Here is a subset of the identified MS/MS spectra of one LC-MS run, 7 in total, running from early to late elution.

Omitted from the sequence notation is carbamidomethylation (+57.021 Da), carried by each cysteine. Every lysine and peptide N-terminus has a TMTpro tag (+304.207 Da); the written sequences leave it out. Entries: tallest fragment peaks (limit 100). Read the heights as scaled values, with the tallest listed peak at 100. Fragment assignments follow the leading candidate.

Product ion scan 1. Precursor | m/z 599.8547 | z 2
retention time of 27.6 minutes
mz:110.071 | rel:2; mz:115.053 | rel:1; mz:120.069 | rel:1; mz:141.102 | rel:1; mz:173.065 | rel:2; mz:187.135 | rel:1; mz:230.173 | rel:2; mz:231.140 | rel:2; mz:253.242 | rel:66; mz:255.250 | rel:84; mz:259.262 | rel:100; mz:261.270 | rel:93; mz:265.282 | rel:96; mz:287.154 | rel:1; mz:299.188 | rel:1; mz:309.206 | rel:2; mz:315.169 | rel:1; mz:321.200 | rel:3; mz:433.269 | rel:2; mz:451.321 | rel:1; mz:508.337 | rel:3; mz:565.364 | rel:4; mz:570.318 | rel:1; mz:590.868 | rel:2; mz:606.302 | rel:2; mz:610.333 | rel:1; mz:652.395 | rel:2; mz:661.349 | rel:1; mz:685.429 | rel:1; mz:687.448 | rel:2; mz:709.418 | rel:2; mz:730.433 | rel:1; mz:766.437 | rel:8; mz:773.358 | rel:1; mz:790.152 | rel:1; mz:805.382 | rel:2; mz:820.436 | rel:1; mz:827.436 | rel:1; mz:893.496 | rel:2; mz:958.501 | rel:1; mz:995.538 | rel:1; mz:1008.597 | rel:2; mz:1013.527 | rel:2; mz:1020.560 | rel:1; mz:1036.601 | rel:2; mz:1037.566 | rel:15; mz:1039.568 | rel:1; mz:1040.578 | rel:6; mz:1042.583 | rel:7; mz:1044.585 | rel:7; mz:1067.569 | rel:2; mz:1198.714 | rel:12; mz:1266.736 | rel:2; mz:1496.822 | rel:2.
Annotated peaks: 451.321 [y1 +K] | 508.337 [y2 +G] | 565.364 [y3 +G] | 652.395 [y4 +S] | 709.418 [y5 +G] | 766.437 [y6 +G] | 433.269 [b1 +Q]
What it could be:
1. QGGSGGK - 90%
Formula: C38[13C]14H89N11[15N]4O16
Explained intensity: 4%
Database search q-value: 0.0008

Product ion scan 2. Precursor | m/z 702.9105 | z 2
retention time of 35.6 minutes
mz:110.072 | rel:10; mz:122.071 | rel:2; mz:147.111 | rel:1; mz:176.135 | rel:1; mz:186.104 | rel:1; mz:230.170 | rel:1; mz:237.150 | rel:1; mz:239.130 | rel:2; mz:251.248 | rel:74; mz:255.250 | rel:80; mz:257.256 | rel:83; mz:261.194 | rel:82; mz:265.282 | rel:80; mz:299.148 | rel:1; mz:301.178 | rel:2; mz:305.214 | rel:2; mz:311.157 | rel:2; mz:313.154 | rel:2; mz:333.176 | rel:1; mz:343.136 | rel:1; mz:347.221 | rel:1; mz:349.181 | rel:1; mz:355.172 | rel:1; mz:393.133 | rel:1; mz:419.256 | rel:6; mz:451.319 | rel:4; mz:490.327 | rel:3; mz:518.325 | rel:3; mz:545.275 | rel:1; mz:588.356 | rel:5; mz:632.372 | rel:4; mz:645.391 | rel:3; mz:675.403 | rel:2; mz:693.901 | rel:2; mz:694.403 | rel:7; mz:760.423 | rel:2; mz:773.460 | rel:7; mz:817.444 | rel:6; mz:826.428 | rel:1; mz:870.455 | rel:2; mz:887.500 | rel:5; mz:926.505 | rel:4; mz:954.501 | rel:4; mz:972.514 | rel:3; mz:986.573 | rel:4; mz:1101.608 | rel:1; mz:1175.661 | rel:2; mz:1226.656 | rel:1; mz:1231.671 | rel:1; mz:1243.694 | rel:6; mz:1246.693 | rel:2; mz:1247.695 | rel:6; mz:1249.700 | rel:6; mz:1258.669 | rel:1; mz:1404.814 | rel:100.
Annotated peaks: 451.319 [y1 +K] | 645.391 [y3 +GH] | 773.460 [y5 +AG] | 887.500 [y6 +N] | 986.573 [y7 +V] | 419.256 [b1 +N] | 518.325 [b2 +V] | 632.372 [b3 +N] | 760.423 [b5 +AG] | 817.444 [b6 +G] | 954.501 [b7 +H] | 490.327 [a2] | 926.505 [a7] | 693.901 [precursor-H2O 2+] | 694.403 [precursor-NH3 2+] | 1404.814 [precursor] | 110.072 [H immonium] | 305.214 [tag ion]
What it could be:
1. NVNAGGHK - 90%
Formula: C48[13C]14H103N15[15N]4O17
Explained intensity: 27%
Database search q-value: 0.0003

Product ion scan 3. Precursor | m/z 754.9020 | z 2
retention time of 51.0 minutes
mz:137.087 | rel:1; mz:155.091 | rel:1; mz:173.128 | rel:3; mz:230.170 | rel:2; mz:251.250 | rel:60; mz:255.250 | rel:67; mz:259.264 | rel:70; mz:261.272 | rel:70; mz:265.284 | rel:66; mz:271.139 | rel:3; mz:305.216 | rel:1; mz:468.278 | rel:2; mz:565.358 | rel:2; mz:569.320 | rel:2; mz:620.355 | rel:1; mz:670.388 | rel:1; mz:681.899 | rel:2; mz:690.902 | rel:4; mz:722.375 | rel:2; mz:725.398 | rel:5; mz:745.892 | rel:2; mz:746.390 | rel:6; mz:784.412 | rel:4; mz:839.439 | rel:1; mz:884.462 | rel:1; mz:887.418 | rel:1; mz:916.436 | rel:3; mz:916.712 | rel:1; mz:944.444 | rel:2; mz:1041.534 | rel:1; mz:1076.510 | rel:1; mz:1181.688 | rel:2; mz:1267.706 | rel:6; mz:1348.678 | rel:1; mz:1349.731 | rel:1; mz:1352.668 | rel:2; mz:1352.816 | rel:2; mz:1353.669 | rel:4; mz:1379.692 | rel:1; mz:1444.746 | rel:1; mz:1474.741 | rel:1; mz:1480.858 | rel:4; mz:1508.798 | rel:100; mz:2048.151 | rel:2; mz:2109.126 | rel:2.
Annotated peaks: 565.358 [y2 +NK] | 725.398 [y3 +C] | 839.439 [y4 +N] | 1041.534 [y6 +TT] | 468.278 [b1 +Y] | 569.320 [b2 +T] | 784.412 [b4 +TN] | 944.444 [b5 +C] | 745.892 [precursor-H2O 2+] | 746.390 [precursor-NH3 2+] | 1508.798 [precursor] | 305.216 [tag ion]
What it could be:
1. YTTNCNK - 90%
Formula: C52[13C]14H107N13[15N]4O20S
Explained intensity: 25%
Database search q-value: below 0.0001

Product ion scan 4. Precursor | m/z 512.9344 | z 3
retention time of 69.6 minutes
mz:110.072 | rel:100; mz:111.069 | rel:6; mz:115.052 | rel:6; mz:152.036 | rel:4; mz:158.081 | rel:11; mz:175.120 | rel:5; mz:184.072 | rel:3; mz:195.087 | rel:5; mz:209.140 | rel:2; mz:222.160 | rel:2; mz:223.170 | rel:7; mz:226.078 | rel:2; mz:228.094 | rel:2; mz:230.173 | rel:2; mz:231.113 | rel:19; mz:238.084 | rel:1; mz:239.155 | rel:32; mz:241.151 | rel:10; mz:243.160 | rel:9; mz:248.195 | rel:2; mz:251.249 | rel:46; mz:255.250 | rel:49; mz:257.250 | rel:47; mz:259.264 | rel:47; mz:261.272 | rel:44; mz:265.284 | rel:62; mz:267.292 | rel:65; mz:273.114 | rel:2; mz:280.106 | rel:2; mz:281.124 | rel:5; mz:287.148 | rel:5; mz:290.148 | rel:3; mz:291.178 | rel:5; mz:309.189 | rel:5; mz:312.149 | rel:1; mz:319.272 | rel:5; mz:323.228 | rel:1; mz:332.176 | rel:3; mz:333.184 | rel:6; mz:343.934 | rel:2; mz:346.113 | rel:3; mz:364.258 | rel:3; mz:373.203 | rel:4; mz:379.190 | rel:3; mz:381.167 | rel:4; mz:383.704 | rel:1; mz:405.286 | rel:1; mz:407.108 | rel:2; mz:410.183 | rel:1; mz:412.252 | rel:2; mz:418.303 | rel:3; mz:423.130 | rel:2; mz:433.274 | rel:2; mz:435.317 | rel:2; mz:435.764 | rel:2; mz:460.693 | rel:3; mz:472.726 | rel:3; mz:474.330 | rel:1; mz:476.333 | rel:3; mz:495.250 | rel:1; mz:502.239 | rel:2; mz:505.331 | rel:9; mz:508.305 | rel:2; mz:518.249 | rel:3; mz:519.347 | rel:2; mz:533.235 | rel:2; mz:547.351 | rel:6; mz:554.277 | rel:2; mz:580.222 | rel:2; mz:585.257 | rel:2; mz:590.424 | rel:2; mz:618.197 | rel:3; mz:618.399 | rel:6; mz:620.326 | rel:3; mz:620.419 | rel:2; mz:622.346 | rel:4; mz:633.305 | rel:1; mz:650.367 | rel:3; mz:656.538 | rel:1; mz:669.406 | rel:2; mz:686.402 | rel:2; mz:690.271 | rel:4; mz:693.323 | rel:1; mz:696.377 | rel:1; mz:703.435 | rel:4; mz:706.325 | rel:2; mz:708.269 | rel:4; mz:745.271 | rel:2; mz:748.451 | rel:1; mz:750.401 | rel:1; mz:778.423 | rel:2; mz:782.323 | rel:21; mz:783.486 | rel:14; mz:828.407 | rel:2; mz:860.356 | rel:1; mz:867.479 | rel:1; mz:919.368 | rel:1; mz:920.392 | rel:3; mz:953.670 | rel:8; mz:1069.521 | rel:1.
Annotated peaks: 175.120 [y1 +R] | 290.148 [y2 +D] | 782.323 [y6] | 919.368 [y7 +H] | 505.331 [b2 +SL] | 273.114 [y2-NH3] | 580.222 [y4-NH3] | 708.269 [y5-NH3] | 364.258 [a1] | 590.424 [a3] | 110.072 [H immonium]
What it could be:
1. SLLHGQCFDR - 85%
Formula: C60[13C]7H106N18[15N]2O19S
Explained intensity: 19%
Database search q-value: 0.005

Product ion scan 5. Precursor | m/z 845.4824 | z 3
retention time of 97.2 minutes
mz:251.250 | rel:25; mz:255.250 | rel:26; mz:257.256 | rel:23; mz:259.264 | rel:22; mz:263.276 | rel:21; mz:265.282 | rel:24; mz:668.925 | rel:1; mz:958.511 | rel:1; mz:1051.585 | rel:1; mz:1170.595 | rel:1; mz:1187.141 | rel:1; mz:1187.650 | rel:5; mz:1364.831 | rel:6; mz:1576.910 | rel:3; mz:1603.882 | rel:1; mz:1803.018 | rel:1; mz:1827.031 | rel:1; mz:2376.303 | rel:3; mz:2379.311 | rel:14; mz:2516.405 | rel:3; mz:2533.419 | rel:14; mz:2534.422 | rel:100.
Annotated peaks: 958.511 [y5] | 1170.595 [y7 +PD] | 1803.018 [y10 +SLK] | 1051.585 [y13 2+ +GLE] | 1364.831 [b7] | 1576.910 [b9 +PD] | 1827.031 [b11 +YS] | 2534.422 [precursor]
What it could be:
1. QGLESLKPDYSEQK - 90%
Formula: C94[13C]21H187N21[15N]6O35
Explained intensity: 39%
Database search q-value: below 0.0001

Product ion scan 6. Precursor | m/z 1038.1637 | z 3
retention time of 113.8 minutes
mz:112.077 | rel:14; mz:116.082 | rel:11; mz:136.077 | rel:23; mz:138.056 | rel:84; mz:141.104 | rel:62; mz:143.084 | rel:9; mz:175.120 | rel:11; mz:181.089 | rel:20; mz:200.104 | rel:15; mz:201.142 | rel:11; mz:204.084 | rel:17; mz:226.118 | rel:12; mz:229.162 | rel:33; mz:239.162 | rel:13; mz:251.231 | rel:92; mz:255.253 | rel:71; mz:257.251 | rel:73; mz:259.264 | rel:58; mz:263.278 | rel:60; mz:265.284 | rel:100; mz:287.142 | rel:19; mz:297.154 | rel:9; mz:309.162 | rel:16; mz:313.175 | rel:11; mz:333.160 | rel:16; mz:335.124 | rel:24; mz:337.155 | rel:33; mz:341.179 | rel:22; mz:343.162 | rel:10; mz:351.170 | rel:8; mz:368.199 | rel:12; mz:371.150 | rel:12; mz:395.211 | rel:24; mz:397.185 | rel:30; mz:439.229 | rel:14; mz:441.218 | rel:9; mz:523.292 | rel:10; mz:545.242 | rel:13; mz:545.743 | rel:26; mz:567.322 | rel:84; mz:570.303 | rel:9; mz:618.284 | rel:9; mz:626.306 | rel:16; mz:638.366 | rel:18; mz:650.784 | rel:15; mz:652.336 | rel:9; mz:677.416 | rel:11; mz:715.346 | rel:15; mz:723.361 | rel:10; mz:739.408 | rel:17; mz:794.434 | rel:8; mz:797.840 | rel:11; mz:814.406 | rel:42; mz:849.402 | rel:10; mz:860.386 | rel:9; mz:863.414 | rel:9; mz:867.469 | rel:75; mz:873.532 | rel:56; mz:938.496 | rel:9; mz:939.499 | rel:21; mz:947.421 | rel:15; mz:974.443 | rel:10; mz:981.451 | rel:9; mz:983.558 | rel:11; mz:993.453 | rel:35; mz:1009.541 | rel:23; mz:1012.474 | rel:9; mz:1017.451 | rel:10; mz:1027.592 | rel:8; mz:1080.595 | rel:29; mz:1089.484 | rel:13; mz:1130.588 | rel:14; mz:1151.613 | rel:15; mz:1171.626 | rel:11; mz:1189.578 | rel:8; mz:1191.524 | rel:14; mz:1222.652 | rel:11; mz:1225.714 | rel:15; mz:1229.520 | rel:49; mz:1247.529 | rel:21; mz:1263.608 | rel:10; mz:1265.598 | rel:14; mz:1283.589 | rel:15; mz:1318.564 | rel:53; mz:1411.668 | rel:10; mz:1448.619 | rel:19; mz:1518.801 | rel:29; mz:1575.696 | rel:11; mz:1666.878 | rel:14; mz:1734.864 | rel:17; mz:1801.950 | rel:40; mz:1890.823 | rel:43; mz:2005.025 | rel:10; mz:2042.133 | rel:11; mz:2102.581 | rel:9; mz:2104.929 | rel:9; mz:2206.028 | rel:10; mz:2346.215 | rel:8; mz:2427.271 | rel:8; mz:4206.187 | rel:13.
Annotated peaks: 175.120 [y1 +R] | 567.322 [y5] | 638.366 [y6 +A] | 739.408 [y7 +T] | 867.469 [y9 +GA] | 938.496 [y10 +A] | 1009.541 [y11 +A] | 1080.595 [y12 +A] | 1151.613 [y13 +A] | 1222.652 [y14 +A] | 1518.801 [y17 +PQA] | 523.292 [b2 +MS] | 814.406 [b4 +YQ] | 974.443 [b5 +C] | 1247.529 [b8 +ESG] | 1318.564 [b9 +A] | 1890.823 [b14] | 1229.520 [b8-H2O] | 200.104 [internal-AAG] | 297.154 [internal-PQA] | 341.179 [internal-ATAP] | 439.229 [internal-PQAAA] | 136.077 [Y immonium]
What it could be:
1. MSYQCESGAEFPQAAAAAAGATAPPTPR - 99%
Formula: C127[13C]7H207N35[15N]2O44S2
Explained intensity: 28%
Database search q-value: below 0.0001

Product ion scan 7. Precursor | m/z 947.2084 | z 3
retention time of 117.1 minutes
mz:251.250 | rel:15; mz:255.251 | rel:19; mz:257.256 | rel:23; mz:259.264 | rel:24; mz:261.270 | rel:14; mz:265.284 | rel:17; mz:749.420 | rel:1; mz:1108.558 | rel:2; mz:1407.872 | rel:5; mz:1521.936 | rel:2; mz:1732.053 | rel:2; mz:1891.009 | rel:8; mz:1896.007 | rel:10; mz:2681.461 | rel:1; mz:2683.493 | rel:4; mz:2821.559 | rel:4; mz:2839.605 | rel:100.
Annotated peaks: 1407.872 [y7] | 1521.936 [y8 +N] | 1732.053 [y10 +PL] | 749.420 [b4] | 1108.558 [b7 +TEE] | 2839.605 [precursor]
What it could be:
1. MEIATEEPLNPIKQDAK - 90%
Formula: C107[13C]21H214N24[15N]6O38S
Explained intensity: 45%
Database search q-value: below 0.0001
Source protein: inorganic diphosphatase (LOC100756805, A0A8C2M1F1)
Protein's organism: Cricetulus griseus

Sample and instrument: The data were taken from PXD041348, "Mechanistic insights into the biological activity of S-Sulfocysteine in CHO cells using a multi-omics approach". The sample was prepared from Cricetulus griseus. The study examines how S-sulfocysteine, a cysteine derivative used in feeds, is taken up and metabolized by antibody-producing CHO-K1 GS cells during a fed-batch process. Cells fed cysteine or S-sulfocysteine were sampled over culture days for metabolomics and TMT-based proteomics. These runs are high-pH fractions of one TMT-multiplexed day-10 proteome sample. Sample conditions: run type: fraction series; strain: CHO-K1 GS; material: cells; extract: tryptic peptides, high pH reversed-phase fraction; fraction: fraction 3. The enzyme used for digestion was trypsin. Analysis was carried out on timsTOF Pro.